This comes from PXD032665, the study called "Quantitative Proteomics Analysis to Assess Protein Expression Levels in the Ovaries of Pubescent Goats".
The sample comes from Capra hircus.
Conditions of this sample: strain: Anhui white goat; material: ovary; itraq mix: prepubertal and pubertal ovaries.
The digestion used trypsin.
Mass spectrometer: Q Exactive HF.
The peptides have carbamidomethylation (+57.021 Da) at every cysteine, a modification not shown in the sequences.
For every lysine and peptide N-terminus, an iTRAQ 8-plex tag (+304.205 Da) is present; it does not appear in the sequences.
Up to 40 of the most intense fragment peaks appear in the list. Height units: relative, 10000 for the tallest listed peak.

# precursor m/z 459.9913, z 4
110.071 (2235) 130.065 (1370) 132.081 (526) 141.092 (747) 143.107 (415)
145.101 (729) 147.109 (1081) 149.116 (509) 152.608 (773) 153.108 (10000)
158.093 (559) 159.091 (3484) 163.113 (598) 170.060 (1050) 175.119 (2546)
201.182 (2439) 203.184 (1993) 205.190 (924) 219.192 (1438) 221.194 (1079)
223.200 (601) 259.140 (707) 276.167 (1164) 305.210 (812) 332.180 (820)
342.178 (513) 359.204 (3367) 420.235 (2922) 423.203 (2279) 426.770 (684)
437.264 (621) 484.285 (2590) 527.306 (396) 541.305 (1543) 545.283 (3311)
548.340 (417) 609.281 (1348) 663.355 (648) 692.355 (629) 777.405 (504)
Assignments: y1 +R (175.119); y2 +T (276.167); y3 +M[+15.9949] (423.203); y4 +W (609.281); b1 +D (420.235); b2^2 +K (426.770); b3^2 +D (484.285); b4^2 +N (541.305); y1-17 (158.093); y2-17 (259.140); y3-64 (359.204); y4-64 (545.283); imm. W (159.091); whole tag (305.210)
Ranked matches: {"DKDNFWM[+15.9949]TR": 0.99}
Theoretical neutral mass: 1835.9450 Da; Precursor mass error: -4.8 ppm; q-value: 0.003